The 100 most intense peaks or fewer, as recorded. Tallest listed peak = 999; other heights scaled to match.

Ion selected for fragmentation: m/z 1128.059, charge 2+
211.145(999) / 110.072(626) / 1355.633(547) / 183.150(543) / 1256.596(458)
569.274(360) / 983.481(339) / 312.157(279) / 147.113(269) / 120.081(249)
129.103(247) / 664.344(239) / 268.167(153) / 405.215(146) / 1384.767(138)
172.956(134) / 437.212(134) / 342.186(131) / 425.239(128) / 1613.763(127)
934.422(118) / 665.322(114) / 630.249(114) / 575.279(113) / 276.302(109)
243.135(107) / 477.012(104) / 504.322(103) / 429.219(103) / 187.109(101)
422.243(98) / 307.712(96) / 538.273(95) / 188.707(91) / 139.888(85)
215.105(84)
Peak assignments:
147.113	y(1)
422.243	y(3)
983.481	y(8)
1256.596	y(10)
215.105	b(2)
312.157	b(3)
425.239	b(4)
129.103	y(1)-H2O
405.215	y(3)-NH3
538.273	b(5)-H2O
187.109	a(2)
342.186	internal PLM
429.219	internal PLMS
120.081	F immonium
Candidates:
* DVPLMSGTVVC(+57.02)IGDEFLQFK (0.90)
Modifications: carbamidomethylation on C11
Elemental formula: C101H159N23O31S2
Cleavages seen: 7 of 19
Protein match: Kinesin, putative (Tb11.02.0090, Q386R1)
Residues: 595-614
Species: Trypanosoma brucei
Neutral mass: 2254.103 Da

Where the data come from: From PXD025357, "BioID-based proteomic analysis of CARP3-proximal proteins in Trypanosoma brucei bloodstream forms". The material is from Trypanosoma brucei. The sample: material: cells; time: bloodstream form. The proteins were cleaved with trypsin. Data were collected on Q Exactive. Charge deconvolution was applied to those fragments whose charge was readable.